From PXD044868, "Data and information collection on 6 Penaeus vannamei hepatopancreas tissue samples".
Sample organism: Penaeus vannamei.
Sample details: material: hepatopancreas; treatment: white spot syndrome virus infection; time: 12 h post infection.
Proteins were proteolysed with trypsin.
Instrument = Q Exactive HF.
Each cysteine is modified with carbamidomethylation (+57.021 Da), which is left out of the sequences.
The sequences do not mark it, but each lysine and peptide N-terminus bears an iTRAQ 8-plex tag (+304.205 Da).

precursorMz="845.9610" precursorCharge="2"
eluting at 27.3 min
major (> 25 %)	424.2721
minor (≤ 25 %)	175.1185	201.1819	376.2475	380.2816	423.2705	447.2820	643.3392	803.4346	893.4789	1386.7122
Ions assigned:
y1 +R: 175.12
y5: 643.34
y7 +LH: 893.48
b1 +A: 376.25
b2 +A: 447.28
Match: AAHVDLHPEIER [90%]
Modifications: only the fixed ones; Calculated monoisotopic mass: 1689.9105 Da; Observed mass: 1689.907 Da; Residues the ladder does not order: H3-D5, L6-H7, P8-E11